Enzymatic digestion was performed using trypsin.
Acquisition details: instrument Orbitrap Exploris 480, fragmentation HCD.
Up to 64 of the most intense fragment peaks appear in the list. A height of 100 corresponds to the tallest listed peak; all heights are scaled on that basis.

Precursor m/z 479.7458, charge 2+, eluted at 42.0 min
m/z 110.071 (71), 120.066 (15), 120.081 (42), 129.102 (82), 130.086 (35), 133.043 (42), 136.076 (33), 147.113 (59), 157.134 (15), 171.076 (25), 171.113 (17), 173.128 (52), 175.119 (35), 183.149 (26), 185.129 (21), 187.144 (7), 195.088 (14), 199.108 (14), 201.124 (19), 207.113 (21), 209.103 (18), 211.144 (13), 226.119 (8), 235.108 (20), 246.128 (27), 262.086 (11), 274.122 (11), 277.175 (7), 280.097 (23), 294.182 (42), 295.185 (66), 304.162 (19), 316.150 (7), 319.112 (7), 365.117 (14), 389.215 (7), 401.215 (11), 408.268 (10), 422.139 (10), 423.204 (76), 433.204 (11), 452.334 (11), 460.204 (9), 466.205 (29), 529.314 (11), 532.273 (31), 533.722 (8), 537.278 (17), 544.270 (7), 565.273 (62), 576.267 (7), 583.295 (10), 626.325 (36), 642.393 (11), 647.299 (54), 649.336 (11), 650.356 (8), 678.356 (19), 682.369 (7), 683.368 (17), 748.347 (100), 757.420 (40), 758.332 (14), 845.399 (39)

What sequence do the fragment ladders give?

The neutral mass of the precursor (m/z 479.7458, 2+) is 957.477 Da.

Stepping through the y ions from the C-terminus, beginning from water plus a proton (19.018):
y1 175.119: +156.101 = R
y2 304.162: +129.043 = E
y3 433.204: +129.042 = E
y4 532.273: +99.069 = V
y5 647.299: +115.026 = D
y6 748.347: +101.048 = T
y7 845.399: +97.052 = P
Difference between MH+ and the last y ion: 113.09 = L/I

This spectrum was matched to LPTDVEER, which has a computed mass of 957.477 Da. The masses do not tell L from I, so that choice is not read from the ladders.

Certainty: confident, 99%
Fragment matches: 748.347 (y6), 423.204 (y7(2+)), 647.299 (y5), 294.182 (b3-H2O), 845.399 (y7), 175.119 (y1), 532.273 (y4), 183.149 (a2), 304.162 (y2), 211.144 (b2), 433.204 (y3), 316.150 (int(TDV))